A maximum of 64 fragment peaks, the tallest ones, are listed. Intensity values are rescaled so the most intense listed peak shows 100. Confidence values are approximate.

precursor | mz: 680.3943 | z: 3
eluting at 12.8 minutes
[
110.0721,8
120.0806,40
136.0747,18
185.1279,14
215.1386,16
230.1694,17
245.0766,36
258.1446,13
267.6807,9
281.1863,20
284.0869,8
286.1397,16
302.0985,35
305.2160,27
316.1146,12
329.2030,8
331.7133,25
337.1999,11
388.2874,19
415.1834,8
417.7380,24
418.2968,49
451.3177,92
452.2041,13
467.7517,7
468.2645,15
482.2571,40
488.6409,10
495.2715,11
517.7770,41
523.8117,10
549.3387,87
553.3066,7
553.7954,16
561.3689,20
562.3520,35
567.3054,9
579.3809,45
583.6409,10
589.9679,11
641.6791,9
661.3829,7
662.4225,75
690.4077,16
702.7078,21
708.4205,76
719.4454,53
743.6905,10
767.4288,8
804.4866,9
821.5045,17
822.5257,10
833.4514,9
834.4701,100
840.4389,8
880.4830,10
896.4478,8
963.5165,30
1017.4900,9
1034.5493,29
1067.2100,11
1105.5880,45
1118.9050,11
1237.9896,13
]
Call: [+304.2071]-IMLGDEAALLEQK[+304.2071], 0.99
PTMs: a TMTpro tag on the N-terminus and a TMTpro tag on K13; Chemical formula: C78[13C]14H157N17[15N]4O27S; Mass error: -0.9 ppm; Matched intensity: 61%; Source protein: Nuclear pore complex protein Nup85 (NUP85, Q9BW27); Protein's organism: Homo sapiens; Precursor neutral mass: 2038.161 Da; Order not fixed by the main ion series: none
Labelled peaks:
451.3177  y1 +K[+304.2071]
579.3809  y2 +Q
708.4205  y3 +E
821.5045  y4 +L
418.2968  b1 +[+304.2071]-I
549.3387  b2 +M
662.4225  b3 +L
719.4454  b4 +G
834.4701  b5 +D
963.5165  b6 +E
1034.5493  b7 +A
1105.5880  b8 +A
561.3689  y2-18
562.3520  y2-17
690.4077  y3-18
185.1279  int AL
245.0766  int DE
284.0869  int GDE-18
286.1397  int LGD
302.0985  int GDE
316.1146  int DEA
415.1834  int LGDE
305.2160  cleaved tag

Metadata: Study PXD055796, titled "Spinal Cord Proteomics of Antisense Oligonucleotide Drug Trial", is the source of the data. Material from Homo sapiens was analysed. enzyme=trypsin. The mass spectrometer used was Orbitrap Astral, with HCD as the fragmentation method.